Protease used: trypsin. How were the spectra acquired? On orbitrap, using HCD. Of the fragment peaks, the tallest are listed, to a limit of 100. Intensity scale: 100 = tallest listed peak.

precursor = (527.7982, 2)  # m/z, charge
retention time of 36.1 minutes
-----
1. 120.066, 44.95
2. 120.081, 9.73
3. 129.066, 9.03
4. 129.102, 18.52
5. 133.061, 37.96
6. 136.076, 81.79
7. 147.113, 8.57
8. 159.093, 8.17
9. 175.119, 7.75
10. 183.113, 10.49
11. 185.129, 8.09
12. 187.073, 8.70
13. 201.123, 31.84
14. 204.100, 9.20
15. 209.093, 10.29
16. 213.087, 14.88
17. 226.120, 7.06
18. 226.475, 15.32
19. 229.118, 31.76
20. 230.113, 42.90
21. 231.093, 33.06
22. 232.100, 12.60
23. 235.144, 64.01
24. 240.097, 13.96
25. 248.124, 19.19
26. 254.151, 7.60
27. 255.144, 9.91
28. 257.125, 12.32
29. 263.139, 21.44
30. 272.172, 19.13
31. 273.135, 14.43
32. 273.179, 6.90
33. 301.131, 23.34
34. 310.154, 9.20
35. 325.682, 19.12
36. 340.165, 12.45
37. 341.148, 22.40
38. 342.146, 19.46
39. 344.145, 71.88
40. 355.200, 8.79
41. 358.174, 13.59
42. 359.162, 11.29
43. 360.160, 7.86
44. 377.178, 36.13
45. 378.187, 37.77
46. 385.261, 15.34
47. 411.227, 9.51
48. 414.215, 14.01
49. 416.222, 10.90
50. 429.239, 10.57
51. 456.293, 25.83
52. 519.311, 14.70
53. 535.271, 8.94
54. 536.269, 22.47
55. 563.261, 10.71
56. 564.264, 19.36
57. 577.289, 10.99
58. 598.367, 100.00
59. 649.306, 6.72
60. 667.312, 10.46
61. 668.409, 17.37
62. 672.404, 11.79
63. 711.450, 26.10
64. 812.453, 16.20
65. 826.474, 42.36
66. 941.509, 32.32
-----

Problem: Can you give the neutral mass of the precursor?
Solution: M = (m/z − 1.00728) × 2 = 1053.582 Da.

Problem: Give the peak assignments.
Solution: 175.119 is y1+, 272.172 is y2+, 456.293 is y4+, 598.367 is y6+, 711.450 is y7+, 826.474 is y8+, 941.509 is y9+, 229.118 is b2+, 344.145 is b3+, 255.144 is y2-NH3+, 201.123 is a2+

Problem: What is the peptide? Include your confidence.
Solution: {"LDDLAAALPR": "99%"}

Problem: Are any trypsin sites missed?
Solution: No missed sites.

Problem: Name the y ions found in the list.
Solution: y1, y2, y4, y6, y7, y8 and y9.